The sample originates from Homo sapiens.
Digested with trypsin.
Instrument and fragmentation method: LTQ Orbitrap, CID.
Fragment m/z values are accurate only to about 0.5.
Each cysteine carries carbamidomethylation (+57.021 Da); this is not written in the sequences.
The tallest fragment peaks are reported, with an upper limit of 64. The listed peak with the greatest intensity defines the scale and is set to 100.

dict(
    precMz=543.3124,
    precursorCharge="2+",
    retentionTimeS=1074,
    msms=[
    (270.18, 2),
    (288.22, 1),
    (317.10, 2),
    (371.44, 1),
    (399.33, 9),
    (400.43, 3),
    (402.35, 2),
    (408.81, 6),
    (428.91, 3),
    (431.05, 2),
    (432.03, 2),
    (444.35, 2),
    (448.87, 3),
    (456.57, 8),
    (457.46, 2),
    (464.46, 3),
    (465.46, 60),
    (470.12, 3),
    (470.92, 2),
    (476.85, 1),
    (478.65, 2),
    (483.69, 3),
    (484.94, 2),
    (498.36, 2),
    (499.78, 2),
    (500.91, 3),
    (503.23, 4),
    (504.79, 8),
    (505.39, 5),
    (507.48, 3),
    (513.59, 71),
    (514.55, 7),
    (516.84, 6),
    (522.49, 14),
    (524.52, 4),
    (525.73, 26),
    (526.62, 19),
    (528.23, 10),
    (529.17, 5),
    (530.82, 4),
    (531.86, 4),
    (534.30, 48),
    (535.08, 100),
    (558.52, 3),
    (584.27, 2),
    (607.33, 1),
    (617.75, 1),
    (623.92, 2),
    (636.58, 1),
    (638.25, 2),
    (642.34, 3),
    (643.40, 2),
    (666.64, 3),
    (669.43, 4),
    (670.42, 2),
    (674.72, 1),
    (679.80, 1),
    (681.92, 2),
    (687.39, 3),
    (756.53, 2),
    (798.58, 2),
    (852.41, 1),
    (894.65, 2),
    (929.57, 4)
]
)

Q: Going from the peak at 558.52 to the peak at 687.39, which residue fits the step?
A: The residue matching the gap of 128.87 is glutamate (E), residue mass 129.04.

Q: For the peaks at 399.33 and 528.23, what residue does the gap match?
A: The separation is 128.90, consistent with glutamate (E) at residue mass 129.04.

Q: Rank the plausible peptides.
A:
* RLEENRLR: 99%

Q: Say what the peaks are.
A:
399.33 b3
400.43 b3 13C
408.81 y6^2
444.35 y3
456.57 b7^2 or y7-18^2
465.46 y7^2
528.23 b4
534.30 parent-18^2
558.52 y4
642.34 b5
643.40 b5 13C
669.43 y5-18
687.39 y5
929.57 y7

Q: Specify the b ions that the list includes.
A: b3, b4 and b5.

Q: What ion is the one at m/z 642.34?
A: Peak at m/z 642.34, assigned b5: the first 5 residues (RLEEN), charge 1+.